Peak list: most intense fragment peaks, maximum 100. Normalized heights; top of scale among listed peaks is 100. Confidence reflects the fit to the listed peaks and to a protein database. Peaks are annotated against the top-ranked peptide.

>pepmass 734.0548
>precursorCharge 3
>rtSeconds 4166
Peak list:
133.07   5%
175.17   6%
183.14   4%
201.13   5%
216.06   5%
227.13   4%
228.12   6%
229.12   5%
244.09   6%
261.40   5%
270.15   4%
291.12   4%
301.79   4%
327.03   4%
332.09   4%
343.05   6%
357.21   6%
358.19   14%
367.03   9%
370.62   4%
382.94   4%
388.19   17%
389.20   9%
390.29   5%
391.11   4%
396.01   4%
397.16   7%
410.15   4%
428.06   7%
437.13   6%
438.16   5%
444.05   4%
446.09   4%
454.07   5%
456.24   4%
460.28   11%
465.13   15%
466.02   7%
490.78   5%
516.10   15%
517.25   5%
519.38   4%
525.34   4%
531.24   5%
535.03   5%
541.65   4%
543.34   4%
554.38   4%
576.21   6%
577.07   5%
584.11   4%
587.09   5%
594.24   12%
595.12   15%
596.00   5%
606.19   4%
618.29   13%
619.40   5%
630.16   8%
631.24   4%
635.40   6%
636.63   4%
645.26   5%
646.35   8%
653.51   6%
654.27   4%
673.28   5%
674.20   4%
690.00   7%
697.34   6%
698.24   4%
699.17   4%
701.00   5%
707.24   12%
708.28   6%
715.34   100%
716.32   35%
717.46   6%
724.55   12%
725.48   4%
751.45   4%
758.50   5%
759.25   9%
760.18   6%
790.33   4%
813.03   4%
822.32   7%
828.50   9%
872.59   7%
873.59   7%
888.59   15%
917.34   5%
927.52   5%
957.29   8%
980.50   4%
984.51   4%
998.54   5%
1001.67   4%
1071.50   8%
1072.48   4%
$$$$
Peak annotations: {"175.17": "y1 +R", "460.28": "y4 +ATL", "531.24": "y5 +A", "618.29": "y6 +S", "715.34": "y7 +P", "358.19": "y7 2+", "828.50": "y8 +L", "1071.50": "y10 +NE", "201.13": "b2 +EA", "446.09": "b5 +STG", "630.16": "b7 +PS", "917.34": "b10 +LSS", "619.40": "y6 13C", "631.24": "b7 13C", "716.32": "y7 13C", "1072.48": "y10 13C"}
Matches:
1) EASTGPSLSSVLNELPSAATLR, 99%
Modifications: none; Mass error: +1.9 ppm; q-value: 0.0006; Precursor neutral mass: 2199.143 Da; Order not shown by the fragments: E1-A2, S3-G5, P6-S7, L8-S10, V11-L12, N13-E14, A19-L21

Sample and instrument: Material from Sus scrofa domesticus was analysed. The sample: strain: Duroc; material: seminal plasma extracellular vesicles; method: nano-LC C18, Orbitrap Fusion Lumos, positive mode, data-dependent acquisition. The digest was prepared with trypsin. How were the ions fragmented? By HCD. MS2 resolution: low (0.5 m/z tolerance).